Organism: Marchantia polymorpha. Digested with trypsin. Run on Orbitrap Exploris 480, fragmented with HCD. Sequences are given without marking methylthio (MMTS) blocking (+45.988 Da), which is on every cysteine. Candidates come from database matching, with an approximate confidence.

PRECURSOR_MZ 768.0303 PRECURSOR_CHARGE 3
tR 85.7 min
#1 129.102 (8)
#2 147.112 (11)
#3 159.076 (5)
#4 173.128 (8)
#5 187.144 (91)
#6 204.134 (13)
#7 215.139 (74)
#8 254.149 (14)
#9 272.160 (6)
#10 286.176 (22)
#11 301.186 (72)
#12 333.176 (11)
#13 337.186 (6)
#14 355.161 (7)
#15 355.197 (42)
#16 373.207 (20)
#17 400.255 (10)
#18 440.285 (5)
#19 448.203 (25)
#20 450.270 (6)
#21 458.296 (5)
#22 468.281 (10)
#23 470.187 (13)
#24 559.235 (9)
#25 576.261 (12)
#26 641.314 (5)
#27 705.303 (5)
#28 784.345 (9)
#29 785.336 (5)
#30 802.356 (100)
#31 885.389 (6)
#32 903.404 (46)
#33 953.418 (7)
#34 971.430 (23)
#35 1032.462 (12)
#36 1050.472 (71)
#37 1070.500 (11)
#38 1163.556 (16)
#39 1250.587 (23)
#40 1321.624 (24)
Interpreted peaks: y3 = 301.186 | b10 = 971.430 | y2 = 204.134 | b11 = 1070.500 | y1 = 147.112 | y4 = 400.255 | y1-H2O = 129.102 | b10-H2O = 953.418 | b6 = 641.314
Top hit: VPSDLEGGSEVATDMDAEVVPGK 90%
Molecular formula: C96H156N24O39S; Precursor mass error: +0.4 ppm; Intensity explained: 19%; Cleavages seen: 7 of 22; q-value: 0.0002; Protein: Uncharacterized protein (AXG93_1823s1020, A0A176VWK6); Location: 1448-1470; Precursor neutral mass: 2301.069 Da